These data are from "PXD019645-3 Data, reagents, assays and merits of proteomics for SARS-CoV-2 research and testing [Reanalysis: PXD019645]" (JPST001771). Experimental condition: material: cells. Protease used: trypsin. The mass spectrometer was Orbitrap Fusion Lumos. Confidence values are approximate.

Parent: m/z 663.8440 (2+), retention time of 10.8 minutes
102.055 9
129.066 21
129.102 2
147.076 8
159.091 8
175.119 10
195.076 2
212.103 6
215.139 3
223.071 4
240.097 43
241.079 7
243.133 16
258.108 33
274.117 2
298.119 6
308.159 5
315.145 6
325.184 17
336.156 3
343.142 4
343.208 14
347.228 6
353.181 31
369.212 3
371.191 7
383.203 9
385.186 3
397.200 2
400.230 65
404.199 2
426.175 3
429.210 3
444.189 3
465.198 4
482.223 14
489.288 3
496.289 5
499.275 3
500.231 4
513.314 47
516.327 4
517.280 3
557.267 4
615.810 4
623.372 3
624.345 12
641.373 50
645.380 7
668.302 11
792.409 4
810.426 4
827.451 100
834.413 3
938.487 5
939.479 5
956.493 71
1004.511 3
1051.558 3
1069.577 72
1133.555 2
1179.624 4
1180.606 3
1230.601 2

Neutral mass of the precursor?
Neutral mass: 1325.673 Da; formula: (m/z − 1.00728) × 2.

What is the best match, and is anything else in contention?
EQLEWQLGPAR - 0.99

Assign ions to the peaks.
a1: 102.06
immonium W: 159.09
y1: 175.12
internal LE-CO: 215.14
b2-H2O: 240.10
b2-NH3: 241.08
internal LE: 243.13
b2: 258.11
internal WQ: 315.15
y3: 343.21
b3-H2O: 353.18
b3: 371.19
y4-NH3: 383.20
y4: 400.23
internal EWQ-H2O: 426.18
internal LEW: 429.21
internal EWQ: 444.19
b4-H2O: 482.22
y5-NH3: 496.29
b4: 500.23
y5: 513.31
internal QLEW: 557.27
y6-NH3: 624.35
y6: 641.37
b5-H2O: 668.30
y7-NH3: 810.43
y7: 827.45
y8-H2O: 938.49
y8: 956.49
y9-H2O: 1051.56
y9: 1069.58
y10-H2O: 1179.62
y10-NH3: 1180.61